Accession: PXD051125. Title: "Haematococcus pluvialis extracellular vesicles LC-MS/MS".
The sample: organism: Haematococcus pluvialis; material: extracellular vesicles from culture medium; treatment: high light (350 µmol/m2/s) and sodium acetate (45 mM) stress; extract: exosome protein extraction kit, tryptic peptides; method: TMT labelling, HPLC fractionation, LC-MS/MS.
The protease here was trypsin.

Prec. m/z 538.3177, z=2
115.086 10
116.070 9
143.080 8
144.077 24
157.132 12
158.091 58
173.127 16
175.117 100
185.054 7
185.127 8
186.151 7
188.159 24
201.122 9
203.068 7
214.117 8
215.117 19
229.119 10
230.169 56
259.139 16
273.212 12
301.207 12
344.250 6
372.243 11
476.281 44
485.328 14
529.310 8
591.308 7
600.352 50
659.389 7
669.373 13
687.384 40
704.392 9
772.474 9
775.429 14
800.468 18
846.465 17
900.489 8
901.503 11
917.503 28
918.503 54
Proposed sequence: [+229.1629]-AAIDSLTR, 99%
Modified residues: a TMT 6/10/11-plex tag on the N-terminus | Formula: C43[13C]4H83N12[15N]O15 | Precursor error: -2.6 ppm | Intensity explained: 70% | Bond coverage: 7 of 7 | From protein: 2,4-dienoyl-CoA reductase [(3E)-enoyl-CoA-producing] (HaLaN_13560, A0A699Z633) | Residues whose order the peaks leave open: none
Peak identities:
115.086 10 ?
116.070 9 ?
143.080 8 ?
144.077 24 ?
157.132 12 internal AI-CO
158.091 58 y1-NH3
173.127 16 internal SL-CO
175.117 100 y1
185.054 7 ?
185.127 8 internal AI
186.151 7 ?
188.159 24 ?
201.122 9 internal SL
203.068 7 ?
214.117 8 ?
215.117 19 ?
229.119 10 internal ID
230.169 56 cleaved tag
259.139 16 y2-NH3
273.212 12 a1
301.207 12 b1
344.250 6 a2
372.243 11 b2
476.281 44 y4
485.328 14 b3
529.310 8 precursor-H2O^2
591.308 7 y5
600.352 50 b4
659.389 7 a5
669.373 13 b5-H2O
687.384 40 b5
704.392 9 y6
772.474 9 a6
775.429 14 y7
800.468 18 b6
846.465 17 ?
900.489 8 ?
901.503 11 ?
917.503 28 ?
918.503 54 ?